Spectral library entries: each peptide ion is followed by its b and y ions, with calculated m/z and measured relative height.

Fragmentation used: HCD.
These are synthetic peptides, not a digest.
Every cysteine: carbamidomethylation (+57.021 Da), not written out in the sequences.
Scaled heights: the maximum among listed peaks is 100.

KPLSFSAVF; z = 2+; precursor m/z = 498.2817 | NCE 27
830.477,97 (b8)
731.409,100 (b7)
660.372,8 (b6)
573.340,2 (b5)
426.271,2 (b4)
366.208,2 (b7^2)
339.239,2 (b3)
265.155,11 (y2)
166.086,99 (y1)

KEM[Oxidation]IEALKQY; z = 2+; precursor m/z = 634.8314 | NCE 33
1140.561,7 (y9)
1011.518,5 (y8)
959.523,56 (b8)
864.483,5 (y7)
831.428,100 (b7)
751.398,8 (y6)
718.344,51 (b6)
647.307,22 (b5)
622.356,7 (y5)
551.319,7 (y4)
544.294,70 (b9^2)
518.264,17 (b4)
480.265,3 (b8^2)
438.235,35 (y3)
405.180,14 (b3)
324.157,3 (b5^2)
310.140,40 (y2)
258.145,10 (b2)
182.081,22 (y1)

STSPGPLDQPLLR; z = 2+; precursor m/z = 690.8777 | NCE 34
1192.668,5 (y11)
1105.636,29 (y10)
1008.584,33 (y9)
951.562,31 (y8)
854.509,12 (y7)
741.425,34 (y6)
626.398,43 (y5)
596.838,18 (y11^2)
553.322,100 (y10^2)
504.795,14 (y9^2)
498.340,35 (y4)
476.285,56 (y8^2)
430.193,2 (b5)
288.203,4 (y2)
189.087,4 (b2)
175.119,29 (y1)

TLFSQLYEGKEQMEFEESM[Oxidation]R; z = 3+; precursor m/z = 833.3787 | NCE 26
1142.498,83 (y18^2)
1074.423,8 (y8)
1068.964,75 (y17^2)
1025.448,23 (y16^2)
982.488,7 (b8)
961.419,68 (y15^2)
943.383,28 (y7)
904.877,100 (y14^2)
823.345,25 (y13^2)
814.340,44 (y6)
758.824,24 (y12^2)
712.856,9 (b12^2)
690.382,12 (b6)
667.272,26 (y5)
577.298,7 (b5)
538.229,7 (y4)
409.186,6 (y3)
362.207,9 (b3)
334.139,27 (y5^2)
215.139,58 (b2)
175.119,10 (y1)

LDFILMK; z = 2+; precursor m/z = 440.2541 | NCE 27
766.417,100 (y6)
651.390,88 (y5)
602.355,1 (b5)
504.321,19 (y4)
489.271,14 (b4)
391.237,32 (y3)
376.187,24 (b3)
326.199,3 (y5^2)
278.153,27 (y2)
229.118,37 (b2)
147.113,12 (y1)

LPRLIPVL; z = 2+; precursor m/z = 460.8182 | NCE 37
807.545,6 (y7)
789.535,12 (b7)
710.492,2 (y6)
690.466,4 (b6)
593.413,100 (b5)
480.329,45 (b4)
367.245,19 (b3)
345.737,4 (b6^2)
328.223,7 (y3)
297.210,2 (b5^2)
240.668,4 (b4^2)
231.170,5 (y2)
211.144,5 (b2)
132.102,19 (y1)

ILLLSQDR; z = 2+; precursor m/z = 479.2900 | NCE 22
844.489,12 (y7)
783.461,1 (b7)
731.405,100 (y6)
618.321,45 (y5)
540.376,1 (b5)
505.237,38 (y4)
453.344,4 (b4)
422.748,4 (y7^2)
418.204,4 (y3)
366.206,11 (y6^2)
340.259,24 (b3)
309.664,1 (y5^2)
290.146,1 (y2)
227.175,68 (b2)
175.119,2 (y1)

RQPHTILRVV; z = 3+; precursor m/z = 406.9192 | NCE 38
837.531,6 (y7)
700.472,68 (y6)
620.326,4 (b5)
599.424,56 (y5)
519.279,26 (b4)
486.340,76 (y4)
382.220,29 (b3)
373.256,15 (y3)
310.667,21 (b5^2)
285.167,100 (b2)
260.143,37 (b4^2)
217.155,7 (y2)
118.086,11 (y1)

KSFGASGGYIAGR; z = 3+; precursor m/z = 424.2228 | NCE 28
968.484,3 (b10)
855.400,42 (b9)
780.400,1 (y8)
692.336,34 (b8)
636.346,8 (y6)
635.315,5 (b7)
579.325,13 (y5)
578.293,3 (b6)
491.261,7 (b5)
420.224,3 (b4)
416.262,67 (y4)
346.672,3 (b8^2)
303.178,100 (y3)
290.166,5 (y5^2)
232.140,21 (y2)
208.634,12 (y4^2)
175.119,9 (y1)
152.092,1 (y3^2)

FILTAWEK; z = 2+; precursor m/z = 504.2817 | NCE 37
860.488,9 (y7)
747.404,100 (y6)
634.320,51 (y5)
533.272,35 (y4)
462.235,57 (y3)
276.155,37 (y2)
261.160,39 (b2)
147.113,16 (y1)